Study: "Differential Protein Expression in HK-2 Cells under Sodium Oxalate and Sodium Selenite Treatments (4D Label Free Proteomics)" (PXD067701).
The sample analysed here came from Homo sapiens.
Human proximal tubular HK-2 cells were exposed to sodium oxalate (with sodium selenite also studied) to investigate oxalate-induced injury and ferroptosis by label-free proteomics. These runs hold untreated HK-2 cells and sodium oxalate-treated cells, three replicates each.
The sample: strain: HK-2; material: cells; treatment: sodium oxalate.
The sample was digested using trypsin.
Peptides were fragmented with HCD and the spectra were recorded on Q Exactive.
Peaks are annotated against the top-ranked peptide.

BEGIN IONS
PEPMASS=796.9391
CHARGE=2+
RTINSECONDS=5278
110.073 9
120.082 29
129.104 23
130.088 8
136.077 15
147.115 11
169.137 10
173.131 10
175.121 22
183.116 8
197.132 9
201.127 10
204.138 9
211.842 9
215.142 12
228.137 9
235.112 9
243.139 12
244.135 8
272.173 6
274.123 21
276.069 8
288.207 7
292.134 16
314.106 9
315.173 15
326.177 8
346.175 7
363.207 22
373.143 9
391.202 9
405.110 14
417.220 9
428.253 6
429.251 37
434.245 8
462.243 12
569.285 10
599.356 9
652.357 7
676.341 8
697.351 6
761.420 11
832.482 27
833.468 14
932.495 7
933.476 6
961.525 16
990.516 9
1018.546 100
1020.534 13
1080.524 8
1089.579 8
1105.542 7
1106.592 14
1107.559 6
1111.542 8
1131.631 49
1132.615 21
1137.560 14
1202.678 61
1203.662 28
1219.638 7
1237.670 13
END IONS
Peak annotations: 120.082 Imm-F, 175.121 y_1, 197.132 int(TI-H2O), 215.142 int(TI), 228.137 int(GVA), 235.112 b_2, 274.123 b_3-H2O, 288.207 y_2, 292.134 b_3, 315.173 int(SGVA), 363.207 a_4, 391.202 b_4, 434.245 a_5, 462.243 b_5, 832.482 y_7, 961.525 y_8, 1018.546 y_9, 1131.631 y_10, 1202.678 y_11
Possible sequences: {"FSGVALGEAC(cam)TIVLR": "99%"}
Calculated monoisotopic mass: 1591.8392 Da; Mass error: +15.3 ppm; Share of listed intensity explained: 48%; Backbone bonds with an ion: 9 of 14; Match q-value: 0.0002; Observed mass: 1591.864 Da; Peptide ends: one end was not made by the enzyme; Residues the ladder does not order: F1-S2, A9-V13